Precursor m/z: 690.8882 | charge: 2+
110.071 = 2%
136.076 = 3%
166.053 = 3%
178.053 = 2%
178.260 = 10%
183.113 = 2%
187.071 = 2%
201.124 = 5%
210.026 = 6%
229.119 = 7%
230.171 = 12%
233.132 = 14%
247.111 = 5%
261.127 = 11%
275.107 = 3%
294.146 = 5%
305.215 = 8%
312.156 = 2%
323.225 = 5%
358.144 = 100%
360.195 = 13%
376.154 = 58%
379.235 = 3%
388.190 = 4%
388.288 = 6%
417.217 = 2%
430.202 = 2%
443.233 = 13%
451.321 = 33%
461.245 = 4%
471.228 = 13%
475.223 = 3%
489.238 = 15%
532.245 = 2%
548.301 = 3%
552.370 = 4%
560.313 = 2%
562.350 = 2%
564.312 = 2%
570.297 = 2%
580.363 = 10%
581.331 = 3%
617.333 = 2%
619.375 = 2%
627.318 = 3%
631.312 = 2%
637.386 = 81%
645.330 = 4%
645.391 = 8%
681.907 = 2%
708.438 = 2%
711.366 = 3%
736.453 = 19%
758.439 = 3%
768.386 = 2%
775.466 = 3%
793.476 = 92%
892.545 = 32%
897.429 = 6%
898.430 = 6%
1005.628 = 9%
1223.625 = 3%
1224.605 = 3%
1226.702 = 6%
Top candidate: EVM[Oxidation]IVGVGEK[TMTpro] (99%)
Modifications: oxidation on M3 and a TMTpro tag on K10
Chemical formula: C54[13C]7H106N12[15N]2O19S
Precursor mass error: -2.6 ppm
Bonds covered: 8 of 9
Source protein: ATP synthase F(1) complex subunit gamma, mitochondrial (Atp5f1c, Q91VR2)
Position in protein: 127-136
Species: Mus musculus
Observed mass: 1379.762 Da
Explained peaks: 451.321 is y1; 580.363 is y2; 637.386 is y3; 736.453 is y4; 793.476 is y5; 892.545 is y6; 1005.628 is y7; 229.119 is b2; 376.154 is b3; 489.238 is b4; 645.330 is b6; 562.350 is y2-H2O; 619.375 is y3-H2O; 775.466 is y5-H2O; 312.156 is b3-CH4SO; 358.144 is b3-H2O; 471.228 is b4-H2O; 570.297 is b5-H2O; 581.331 is b6-CH4SO; 627.318 is b6-H2O; 201.124 is a2; 461.245 is a4; 617.333 is a6; 187.071 is int GE; 233.132 is int M[Oxidation]I-CO; 247.111 is int VM[Oxidation]; 261.127 is int M[Oxidation]I; 360.195 is int VM[Oxidation]I; 417.217 is int M[Oxidation]IVG; 305.215 is tag ion

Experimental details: Organism of origin: Mus musculus. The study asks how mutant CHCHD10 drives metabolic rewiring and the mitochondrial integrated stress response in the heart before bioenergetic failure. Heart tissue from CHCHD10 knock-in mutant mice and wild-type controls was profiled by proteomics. Sample conditions: material: heart. The digestion used trypsin. Instrument: Orbitrap Fusion Lumos; fragmentation: HCD.